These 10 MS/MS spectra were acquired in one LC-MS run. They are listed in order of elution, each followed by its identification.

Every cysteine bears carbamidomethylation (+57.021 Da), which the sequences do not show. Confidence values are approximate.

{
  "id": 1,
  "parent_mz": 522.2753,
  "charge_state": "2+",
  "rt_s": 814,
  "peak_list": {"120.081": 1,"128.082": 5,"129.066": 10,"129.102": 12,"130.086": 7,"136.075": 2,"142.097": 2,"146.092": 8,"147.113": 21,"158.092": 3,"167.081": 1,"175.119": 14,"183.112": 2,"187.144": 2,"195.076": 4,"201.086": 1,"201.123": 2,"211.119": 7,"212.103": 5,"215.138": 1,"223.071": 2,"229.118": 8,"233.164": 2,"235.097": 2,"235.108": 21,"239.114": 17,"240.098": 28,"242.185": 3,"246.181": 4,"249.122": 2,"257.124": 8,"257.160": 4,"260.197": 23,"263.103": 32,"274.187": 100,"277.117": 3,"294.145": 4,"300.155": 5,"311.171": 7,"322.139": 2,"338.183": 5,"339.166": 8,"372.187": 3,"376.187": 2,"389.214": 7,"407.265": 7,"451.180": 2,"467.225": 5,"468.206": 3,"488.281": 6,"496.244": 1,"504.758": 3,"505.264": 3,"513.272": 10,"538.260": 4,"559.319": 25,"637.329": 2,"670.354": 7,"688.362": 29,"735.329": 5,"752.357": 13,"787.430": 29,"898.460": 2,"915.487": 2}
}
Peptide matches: {"QQVEAVDVR": 0.99}
Modifications: none; Calculated monoisotopic mass: 1042.5407 Da; Error: -4.5 ppm; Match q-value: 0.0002
Peaks accounted for: 274.187: y2, 688.362: y6, 787.430: y7, 240.098: b2-NH3, 559.319: y5, 239.114: b2-H2O, 175.119: y1, 752.357: b7-H2O, 513.272: precursor-H2O++, 257.124: b2, 339.166: b3-NH3, 229.118: int VE, 389.214: y3, 670.354: y6-H2O, 488.281: y4, 338.183: b3-H2O, 300.155: int VEA, 467.225: b4-H2O, 257.160: y2-NH3, 538.260: b5-H2O, 158.092: y1-NH3, 372.187: y3-NH3, 468.206: b4-NH3, 201.123: int VE-CO, 915.487: y8, 637.329: b6-H2O, 898.460: y8-NH3, 201.086: int EA

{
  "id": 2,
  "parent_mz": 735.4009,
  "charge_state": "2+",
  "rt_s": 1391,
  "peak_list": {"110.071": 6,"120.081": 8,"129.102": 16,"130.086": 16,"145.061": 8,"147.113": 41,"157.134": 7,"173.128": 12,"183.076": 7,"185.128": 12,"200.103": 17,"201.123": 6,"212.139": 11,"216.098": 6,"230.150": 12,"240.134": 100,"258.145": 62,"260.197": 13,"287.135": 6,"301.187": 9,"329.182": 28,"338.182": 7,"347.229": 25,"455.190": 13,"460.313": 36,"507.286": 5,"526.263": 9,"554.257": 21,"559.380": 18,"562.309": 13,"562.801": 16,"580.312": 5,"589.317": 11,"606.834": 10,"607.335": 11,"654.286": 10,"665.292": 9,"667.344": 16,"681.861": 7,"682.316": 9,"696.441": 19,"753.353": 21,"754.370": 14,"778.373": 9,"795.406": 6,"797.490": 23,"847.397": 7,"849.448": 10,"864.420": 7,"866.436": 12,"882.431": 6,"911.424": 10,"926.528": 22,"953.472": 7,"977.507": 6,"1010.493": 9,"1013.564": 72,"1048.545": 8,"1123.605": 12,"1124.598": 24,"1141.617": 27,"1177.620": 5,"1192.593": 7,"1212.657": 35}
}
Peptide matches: {"GSIAQSETHVLSIK": 0.99}
Modifications: none; Calculated monoisotopic mass: 1468.7886 Da; Error: -0.9 ppm; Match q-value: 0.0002
Peaks accounted for: 240.134: b3-H2O, 1013.564: y9, 258.145: b3, 147.113: y1, 460.313: y4, 1212.657: y11, 329.182: b4, 1141.617: y10, 347.229: y3, 1124.598: y10-NH3, 797.490: y7, 926.528: y8, 696.441: y6, 559.380: y5, 200.103: int AQ, 562.801: y10-NH3++, 130.086: y1-NH3, 129.102: y1-H2O, 455.190: int SETH, 260.197: y2, 562.309: y10-H2O++, 1123.605: y10-H2O, 173.128: int SI-CO, 185.128: int IA, 230.150: a3, 607.335: y11++ isotope, 606.834: y11++, 911.424: b9, 526.263: b6-H2O, 301.187: a4, 1010.493: b10, 145.061: b2, 1192.593: b12-H2O, 338.182: int THV, 157.134: int IA-CO, 216.098: int QS, 287.135: int AQS, 201.123: int SI, 110.071: imm. H, 507.286: y9++

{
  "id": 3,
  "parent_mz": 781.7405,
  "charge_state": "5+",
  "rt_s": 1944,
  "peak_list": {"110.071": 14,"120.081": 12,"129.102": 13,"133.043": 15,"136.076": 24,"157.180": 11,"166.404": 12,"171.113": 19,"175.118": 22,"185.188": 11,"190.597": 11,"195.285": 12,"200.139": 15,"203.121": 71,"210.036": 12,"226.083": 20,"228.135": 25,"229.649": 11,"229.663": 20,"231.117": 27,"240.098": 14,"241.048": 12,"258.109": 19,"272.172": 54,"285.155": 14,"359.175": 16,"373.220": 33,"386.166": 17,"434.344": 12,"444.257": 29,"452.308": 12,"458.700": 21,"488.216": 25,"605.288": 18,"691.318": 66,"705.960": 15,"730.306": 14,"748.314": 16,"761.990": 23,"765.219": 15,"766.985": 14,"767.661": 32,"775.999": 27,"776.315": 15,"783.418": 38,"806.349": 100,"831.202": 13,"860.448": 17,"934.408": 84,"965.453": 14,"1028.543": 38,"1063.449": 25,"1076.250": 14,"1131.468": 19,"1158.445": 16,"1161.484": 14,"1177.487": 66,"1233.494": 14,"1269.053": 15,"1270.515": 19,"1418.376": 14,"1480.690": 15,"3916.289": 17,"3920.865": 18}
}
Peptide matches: {"MVQEQCCQNQLEELHCATGINLANEQDSCATPR": 0.90}
Modifications: only the fixed ones; Calculated monoisotopic mass: 3903.6703 Da; Error: -1.1 ppm; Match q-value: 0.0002
Peaks accounted for: 806.349: y7, 934.408: y8, 203.121: a2, 1177.487: y10, 691.318: y6, 272.172: y2, 373.220: y3, 444.257: y4, 231.117: b2, 488.216: b4, 1063.449: y9, 228.135: int VQ, 175.118: y1, 458.700: y8-H2O++, 258.109: int QE, 171.113: int GI, 386.166: int QEQ, 748.314: a6, 359.175: b3, 133.043: imm. C(cam), 200.139: int VQ-CO, 776.315: b6, 110.071: imm. H, 240.098: int QE-H2O, 285.155: int GIN

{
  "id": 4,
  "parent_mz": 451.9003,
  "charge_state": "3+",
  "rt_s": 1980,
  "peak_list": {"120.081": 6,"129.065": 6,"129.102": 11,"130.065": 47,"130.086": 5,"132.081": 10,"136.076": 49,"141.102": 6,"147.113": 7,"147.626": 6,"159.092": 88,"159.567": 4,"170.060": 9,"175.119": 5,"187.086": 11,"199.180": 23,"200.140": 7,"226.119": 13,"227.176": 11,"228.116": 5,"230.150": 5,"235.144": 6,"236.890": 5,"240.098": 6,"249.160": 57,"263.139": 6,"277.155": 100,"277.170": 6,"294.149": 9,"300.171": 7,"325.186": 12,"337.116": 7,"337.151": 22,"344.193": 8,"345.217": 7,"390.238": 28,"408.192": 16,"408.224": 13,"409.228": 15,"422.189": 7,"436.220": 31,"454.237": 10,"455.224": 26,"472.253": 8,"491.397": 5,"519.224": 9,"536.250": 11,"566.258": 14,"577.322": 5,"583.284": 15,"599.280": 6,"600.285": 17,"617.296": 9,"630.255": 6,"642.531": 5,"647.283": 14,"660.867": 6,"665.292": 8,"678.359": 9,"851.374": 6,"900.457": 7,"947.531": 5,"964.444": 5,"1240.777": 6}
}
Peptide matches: {"IYIIWEQNM[+15.9949]K": 0.99}
Modifications: oxidation on M9; Calculated monoisotopic mass: 1352.6799 Da; Error: -0.6 ppm; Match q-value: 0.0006
Peaks accounted for: 277.155: b2, 159.092: imm. W, 249.160: a2, 136.076: imm. Y, 390.238: b3, 199.180: int II-CO, 408.192: y3, 647.283: y5-H2O, 536.250: y4, 129.102: y1-H2O, 227.176: int II, 519.224: y4-NH3, 294.149: y2, 665.292: y5, 344.193: y3-CH4SO, 472.253: y4-CH4SO, 300.171: int IW, 147.113: y1, 900.457: y7-CH4SO, 851.374: y6, 130.086: y1-NH3, 230.150: y2-CH4SO

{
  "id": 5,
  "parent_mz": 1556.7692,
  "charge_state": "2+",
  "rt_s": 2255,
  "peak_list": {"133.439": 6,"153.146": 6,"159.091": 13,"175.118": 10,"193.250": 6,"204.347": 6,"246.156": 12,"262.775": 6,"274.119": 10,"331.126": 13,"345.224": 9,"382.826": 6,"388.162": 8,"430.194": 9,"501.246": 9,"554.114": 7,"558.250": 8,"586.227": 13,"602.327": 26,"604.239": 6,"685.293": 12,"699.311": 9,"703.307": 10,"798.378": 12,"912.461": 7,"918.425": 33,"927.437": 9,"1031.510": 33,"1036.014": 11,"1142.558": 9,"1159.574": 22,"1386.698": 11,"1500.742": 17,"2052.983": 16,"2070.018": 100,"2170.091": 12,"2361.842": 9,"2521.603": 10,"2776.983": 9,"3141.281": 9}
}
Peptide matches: {"ISWNSEVQVPSGSLQNNIQLSNDQEVAR": 0.90}
Modifications: none; Calculated monoisotopic mass: 3111.5221 Da; Error: +0.6 ppm; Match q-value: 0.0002
Peaks accounted for: 2070.018: y19, 918.425: y8, 1031.510: y9, 602.327: y5, 1159.574: y10, 1500.742: y13, 2052.983: y19-NH3, 159.091: imm. W, 331.126: int NSE, 246.156: y2, 798.378: b7-H2O, 1386.698: y12, 274.119: int SW, 175.118: y1, 430.194: int NSEV, 699.311: b6-H2O, 345.224: y3, 1142.558: y10-NH3, 501.246: b4, 388.162: int SWN

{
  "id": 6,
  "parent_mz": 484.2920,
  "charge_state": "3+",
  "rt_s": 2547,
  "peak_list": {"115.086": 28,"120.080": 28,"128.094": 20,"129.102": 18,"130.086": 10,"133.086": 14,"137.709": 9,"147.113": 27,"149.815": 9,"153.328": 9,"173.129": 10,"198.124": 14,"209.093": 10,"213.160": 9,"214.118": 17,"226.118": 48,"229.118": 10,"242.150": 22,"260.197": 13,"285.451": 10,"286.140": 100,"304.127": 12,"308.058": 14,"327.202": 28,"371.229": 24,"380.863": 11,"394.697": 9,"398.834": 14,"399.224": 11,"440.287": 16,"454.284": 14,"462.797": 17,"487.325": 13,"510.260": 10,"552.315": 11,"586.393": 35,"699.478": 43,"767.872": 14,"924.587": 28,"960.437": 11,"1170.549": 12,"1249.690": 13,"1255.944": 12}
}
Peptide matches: {"IGDLQPQIVNLLK": 0.99}
Modifications: none; Calculated monoisotopic mass: 1449.8555 Da; Error: -0.9 ppm; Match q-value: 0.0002
Peaks accounted for: 286.140: b3, 699.478: y6, 586.393: y5, 327.202: int IVN, 924.587: y8, 147.113: y1, 371.229: a4, 129.102: y1-H2O, 462.797: y8++, 440.287: int IVNL, 454.284: y8-NH3++, 487.325: y4, 260.197: y2, 552.315: int PQIVN, 399.224: b4, 510.260: b5-NH3, 130.086: y1-NH3

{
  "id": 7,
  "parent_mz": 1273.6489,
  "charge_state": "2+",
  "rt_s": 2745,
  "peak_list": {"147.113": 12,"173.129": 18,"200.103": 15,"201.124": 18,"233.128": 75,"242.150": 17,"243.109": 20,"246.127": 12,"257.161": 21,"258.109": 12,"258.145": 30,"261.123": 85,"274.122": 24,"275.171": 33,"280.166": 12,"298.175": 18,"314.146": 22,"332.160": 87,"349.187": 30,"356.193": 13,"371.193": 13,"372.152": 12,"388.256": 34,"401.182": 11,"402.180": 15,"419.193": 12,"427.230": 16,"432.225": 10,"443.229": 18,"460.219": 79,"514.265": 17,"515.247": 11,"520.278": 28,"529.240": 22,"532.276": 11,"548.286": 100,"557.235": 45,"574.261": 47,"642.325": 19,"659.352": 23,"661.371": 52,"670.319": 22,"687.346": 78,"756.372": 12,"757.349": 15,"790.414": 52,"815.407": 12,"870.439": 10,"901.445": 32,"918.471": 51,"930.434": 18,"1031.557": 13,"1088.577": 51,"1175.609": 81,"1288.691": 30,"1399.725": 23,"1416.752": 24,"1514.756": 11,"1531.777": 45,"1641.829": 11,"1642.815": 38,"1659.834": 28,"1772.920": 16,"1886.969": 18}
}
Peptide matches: {"SLPYAQNIQDQLSGLQELCLQK": 0.99}
Modifications: only the fixed ones; Calculated monoisotopic mass: 2545.2846 Da; Error: -0.5 ppm; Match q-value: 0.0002
Peaks accounted for: 548.286: y4, 332.160: int PYA, 261.123: int PY, 1175.609: y10, 460.219: int PYAQ, 687.346: int PYAQNI, 233.128: int PY-CO, 661.371: y5, 790.414: y6, 918.471: y7, 1088.577: y9, 574.261: int PYAQN, 1531.777: y13, 1642.815: y14-NH3, 388.256: y3, 275.171: y2, 901.445: y7-NH3, 258.145: y2-NH3, 1288.691: y11, 1659.834: y14, 1416.752: y12, 274.122: int LC, 1399.725: y12-NH3, 314.146: int AQN, 257.161: y2-H2O, 243.109: int QN, 642.325: b6-H2O, 1886.969: y16, 173.129: a2, 298.175: b3, 443.229: b4-H2O, 201.124: b2, 514.265: b5-H2O, 242.150: int IQ, 1772.920: y15, 427.230: int AQNI, 402.180: int CLQ, 757.349: b7-NH3, 200.103: int AQ, 371.193: int LQE, 1031.557: y8, 356.193: int QNI, 372.152: int QDQ, 756.372: b7-H2O, 280.166: b3-H2O, 246.127: int LC-CO, 258.109: int QE, 147.113: y1, 1641.829: y14-H2O, 532.276: b5, 1514.756: y13-NH3, 870.439: b8-NH3

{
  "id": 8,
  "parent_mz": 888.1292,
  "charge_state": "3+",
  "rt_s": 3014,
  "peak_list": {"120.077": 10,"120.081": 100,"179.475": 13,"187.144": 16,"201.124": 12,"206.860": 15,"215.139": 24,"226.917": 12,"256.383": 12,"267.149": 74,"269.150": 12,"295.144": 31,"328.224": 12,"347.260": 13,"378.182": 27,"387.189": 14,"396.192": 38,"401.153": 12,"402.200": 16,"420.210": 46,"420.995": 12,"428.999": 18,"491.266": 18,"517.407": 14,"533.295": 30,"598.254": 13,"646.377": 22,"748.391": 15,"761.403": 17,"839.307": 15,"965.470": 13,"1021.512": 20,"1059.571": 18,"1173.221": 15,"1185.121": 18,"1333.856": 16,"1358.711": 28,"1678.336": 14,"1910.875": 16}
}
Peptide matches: {"FFTLLSGSLNSHGLELNADILGTDK": 0.90}
Modifications: none; Calculated monoisotopic mass: 2661.3650 Da; Error: +0.3 ppm; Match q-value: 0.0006
Peaks accounted for: 120.081: imm. F, 267.149: y5++, 420.210: y4, 396.192: b3, 295.144: b2, 533.295: y5, 1358.711: y13, 378.182: b3-H2O, 215.139: int TL, 646.377: y6, 1059.571: y10, 491.266: b4-H2O, 761.403: y7, 187.144: int TL-CO, 402.200: y4-H2O, 748.391: y14++, 387.189: int LGTD, 201.124: int LS, 328.224: int TLL

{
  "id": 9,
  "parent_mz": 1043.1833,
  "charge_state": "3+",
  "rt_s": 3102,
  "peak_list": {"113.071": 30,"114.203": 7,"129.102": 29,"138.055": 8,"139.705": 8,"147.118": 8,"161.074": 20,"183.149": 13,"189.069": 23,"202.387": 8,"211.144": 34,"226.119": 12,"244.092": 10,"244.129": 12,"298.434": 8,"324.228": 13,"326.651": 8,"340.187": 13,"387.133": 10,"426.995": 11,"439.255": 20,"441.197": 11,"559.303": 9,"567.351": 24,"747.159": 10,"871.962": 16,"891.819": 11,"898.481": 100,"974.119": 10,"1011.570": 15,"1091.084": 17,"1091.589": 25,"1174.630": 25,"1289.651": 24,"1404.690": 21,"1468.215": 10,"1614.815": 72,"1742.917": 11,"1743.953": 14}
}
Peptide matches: {"GMTDQDGLEPIIDKPLDDYLPLEMVGPR": 0.90}
Modifications: none; Calculated monoisotopic mass: 3126.5253 Da; Error: +0.9 ppm; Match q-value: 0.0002
Peaks accounted for: 898.481: y8, 1614.815: y14, 211.144: int PI, 1174.630: y10, 1091.589: y19++ isotope, 567.351: int PIIDK, 1289.651: y11, 189.069: b2, 1404.690: y12, 439.255: int PIID, 161.074: a2, 1091.084: y19++, 871.962: y15++, 1011.570: y9, 324.228: int PII, 183.149: int PI-CO, 340.187: int LEP, 244.129: int DK, 441.197: int PLDD, 1742.917: y15, 244.092: int DQ, 387.133: b4-H2O, 1468.215: b27-H2O++, 559.303: y5

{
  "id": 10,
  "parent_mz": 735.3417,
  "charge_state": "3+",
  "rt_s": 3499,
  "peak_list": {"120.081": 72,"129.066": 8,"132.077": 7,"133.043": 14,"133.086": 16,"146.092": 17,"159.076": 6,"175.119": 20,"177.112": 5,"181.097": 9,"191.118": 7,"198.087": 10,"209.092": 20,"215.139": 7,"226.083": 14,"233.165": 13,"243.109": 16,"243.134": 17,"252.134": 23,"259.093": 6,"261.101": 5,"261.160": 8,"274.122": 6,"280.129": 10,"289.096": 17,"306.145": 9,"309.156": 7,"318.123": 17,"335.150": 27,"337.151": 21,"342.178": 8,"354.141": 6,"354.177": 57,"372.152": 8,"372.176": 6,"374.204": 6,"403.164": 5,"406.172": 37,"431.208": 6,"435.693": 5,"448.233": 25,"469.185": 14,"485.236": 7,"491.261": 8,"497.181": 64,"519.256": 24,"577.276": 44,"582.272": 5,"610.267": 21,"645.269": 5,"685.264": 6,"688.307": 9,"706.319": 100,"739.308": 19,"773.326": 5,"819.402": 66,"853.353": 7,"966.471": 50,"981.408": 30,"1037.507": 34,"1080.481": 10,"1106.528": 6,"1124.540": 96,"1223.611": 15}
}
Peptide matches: {"[-17.0265]-QPAGCLENQVSAFLEEICR": 0.99}
Modifications: cyclisation to pyroglutamate on the N-terminus; Calculated monoisotopic mass: 2203.0038 Da; Error: -0.2 ppm; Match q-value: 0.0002
Peaks accounted for: 706.319: y5, 1124.540: y9, 120.081: imm. F, 819.402: y6, 497.181: b5, 966.471: y7, 577.276: y4, 1037.507: y8, 981.408: b9, 335.150: y2, 448.233: y3, 519.256: y8++, 252.134: a3, 337.151: b4, 610.267: b6, 209.092: b2, 175.119: y1, 739.308: b7, 243.134: int LE, 289.096: int AGC, 318.123: y2-NH3, 243.109: int NQ, 1223.611: y10, 133.043: imm. C(cam), 469.185: a5, 233.165: int FL-CO, 280.129: b3, 1080.481: b10, 181.097: a2, 306.145: int SAF, 688.307: y5-H2O, 129.066: int AG, 372.152: int ENQ, 261.160: int FL, 342.178: int NQV, 309.156: a4, 485.236: int LENQ, 853.353: b8, 215.139: int LE-CO, 259.093: int EE, 354.141: int ENQ-H2O, 1106.528: y9-H2O, 274.122: int CL, 431.208: y3-NH3, 372.176: int LEE, 159.076: int SA, 582.272: a6, 403.164: int CLE

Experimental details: The proteins had been digested by trypsin. What were the spectra measured on? Q Exactive.